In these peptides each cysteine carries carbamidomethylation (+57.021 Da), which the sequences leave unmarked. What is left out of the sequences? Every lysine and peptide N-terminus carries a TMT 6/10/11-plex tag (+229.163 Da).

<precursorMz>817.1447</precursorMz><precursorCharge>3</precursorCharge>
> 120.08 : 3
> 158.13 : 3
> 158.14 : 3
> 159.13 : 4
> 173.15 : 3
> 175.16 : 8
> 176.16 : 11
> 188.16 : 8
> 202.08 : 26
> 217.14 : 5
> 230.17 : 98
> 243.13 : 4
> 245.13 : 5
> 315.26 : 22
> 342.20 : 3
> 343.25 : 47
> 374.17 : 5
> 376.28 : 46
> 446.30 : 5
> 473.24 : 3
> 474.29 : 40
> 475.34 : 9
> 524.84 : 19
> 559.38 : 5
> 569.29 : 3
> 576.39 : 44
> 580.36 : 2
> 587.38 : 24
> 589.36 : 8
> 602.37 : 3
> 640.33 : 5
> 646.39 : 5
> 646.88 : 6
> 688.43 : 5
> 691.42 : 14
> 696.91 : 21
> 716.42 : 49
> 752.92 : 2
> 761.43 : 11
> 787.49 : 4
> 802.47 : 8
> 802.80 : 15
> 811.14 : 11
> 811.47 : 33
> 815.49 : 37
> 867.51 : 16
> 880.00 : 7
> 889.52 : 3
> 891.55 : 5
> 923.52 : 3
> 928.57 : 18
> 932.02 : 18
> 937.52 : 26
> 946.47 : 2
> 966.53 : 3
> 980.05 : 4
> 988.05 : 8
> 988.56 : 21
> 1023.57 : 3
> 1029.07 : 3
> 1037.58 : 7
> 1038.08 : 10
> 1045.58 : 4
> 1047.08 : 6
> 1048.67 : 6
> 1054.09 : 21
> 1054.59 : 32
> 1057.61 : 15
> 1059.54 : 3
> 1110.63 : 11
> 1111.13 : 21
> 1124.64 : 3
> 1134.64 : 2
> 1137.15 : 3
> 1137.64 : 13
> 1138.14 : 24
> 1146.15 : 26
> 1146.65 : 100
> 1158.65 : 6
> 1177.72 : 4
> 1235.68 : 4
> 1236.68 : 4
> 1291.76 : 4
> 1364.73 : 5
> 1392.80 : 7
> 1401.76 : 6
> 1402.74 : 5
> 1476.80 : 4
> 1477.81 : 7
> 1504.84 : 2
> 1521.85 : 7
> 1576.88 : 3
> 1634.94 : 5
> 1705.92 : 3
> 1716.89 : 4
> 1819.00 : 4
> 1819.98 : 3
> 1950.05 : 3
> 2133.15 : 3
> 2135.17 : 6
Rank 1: LMLEVIETNEKDTVK (secure)
Molecular formula: C100[13C]12H192N21[15N]3O33S; Precursor mass error: +0.2 ppm; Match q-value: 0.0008; Protein match: Pyruvate kinase (pyk, A0A411DI40); Position in protein: 131-145
Peak annotations: ML-CO internal at 217.14 | cleaved tag at 230.17 | LE internal at 243.13 | ML internal at 245.13 | a1 at 315.26 | LEV internal at 342.20 | b1 at 343.25 | MLE internal at 374.17 | y1 at 376.28 | a2 at 446.30 | MLEV internal at 473.24 | b2 at 474.29 | y2 at 475.34 | y5++ at 524.84 | a3 at 559.38 | y3 at 576.39 | y6-H2O++ at 580.36 | b3 at 587.38 | y6++ at 589.36 | y7++ at 646.39 | y7++ isotope at 646.88 | a4 at 688.43 | y4 at 691.42 | y8++ at 696.91 | b4 at 716.42 | y9-NH3++ at 752.92 | y9++ at 761.43 | a5 at 787.49 | prec-H2O+++ at 811.14 | prec-NH3+++ at 811.47 | b5 at 815.49 | y11++ at 867.51 | b11++ at 880.00 | y12-NH3++ at 923.52 | b6 at 928.57 | y12++ at 932.02 | b12++ at 937.52 | y13-NH3++ at 980.05 | b13++ at 988.05 | b14-NH3++ at 1029.07 | b14++ at 1037.58 | b14++ isotope at 1038.08 | y14-NH3++ at 1045.58 | y5 at 1048.67 | y14++ at 1054.09 | y14++ isotope at 1054.59 | b7 at 1057.61 | b8 at 1158.65 | y6 at 1177.72 | y7 at 1291.76 | y8 at 1392.80 | b10 at 1401.76 | y9 at 1521.85 | y10 at 1634.94

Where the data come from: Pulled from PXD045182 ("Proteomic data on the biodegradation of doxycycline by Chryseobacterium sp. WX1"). organism=Chryseobacterium sp. P567. Recorded for this sample: strain: WX1; material: cells; time: 24 h; medium: doxycycline degradation medium. Proteins were proteolysed with trypsin. Instrument: Orbitrap Exploris 480; fragmentation: HCD.